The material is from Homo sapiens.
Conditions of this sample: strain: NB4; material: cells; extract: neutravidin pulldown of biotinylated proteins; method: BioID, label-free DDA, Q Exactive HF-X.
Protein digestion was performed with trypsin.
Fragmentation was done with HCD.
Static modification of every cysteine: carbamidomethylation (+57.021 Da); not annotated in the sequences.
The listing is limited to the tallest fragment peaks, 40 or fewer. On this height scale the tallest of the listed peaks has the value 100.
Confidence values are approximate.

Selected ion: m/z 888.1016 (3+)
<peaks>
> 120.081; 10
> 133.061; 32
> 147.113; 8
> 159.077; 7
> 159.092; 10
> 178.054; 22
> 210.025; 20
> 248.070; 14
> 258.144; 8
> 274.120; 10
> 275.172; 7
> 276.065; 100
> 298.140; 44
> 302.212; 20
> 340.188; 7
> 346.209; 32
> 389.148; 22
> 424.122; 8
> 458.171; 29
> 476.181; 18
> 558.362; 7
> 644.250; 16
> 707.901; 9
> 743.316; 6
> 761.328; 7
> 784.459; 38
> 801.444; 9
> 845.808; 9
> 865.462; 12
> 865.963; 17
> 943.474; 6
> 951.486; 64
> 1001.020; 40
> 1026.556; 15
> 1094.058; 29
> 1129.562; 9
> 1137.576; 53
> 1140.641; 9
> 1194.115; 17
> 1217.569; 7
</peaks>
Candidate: DCISWVGDEGEFKLNQPELVAQK, 0.99
Elemental formula: C117H180N30O39S; Theoretical neutral mass: 2661.2745 Da; Protein match: GA-binding protein alpha chain (GABPA, Q06546); Position in protein: 337-359; Protein's organism: Homo sapiens
Explained peaks:
120.081: Imm-F
147.113: y1
159.092: Imm-W
248.070: a2
258.144: y2-NH3
274.120: internal CI
275.172: y2
276.065: b2
340.188: internal PEL
346.209: y3
389.148: b3
458.171: b4-H2O
476.181: b4
558.362: y5
644.250: b5-H2O
707.901: y12^2
743.316: b6-H2O
761.328: b6
784.459: y7
865.462: y15^2
865.963: y15^2 13C
951.486: y17^2
1001.020: y18^2
1026.556: y9
1094.058: y19^2
1137.576: y20^2
1194.115: y21^2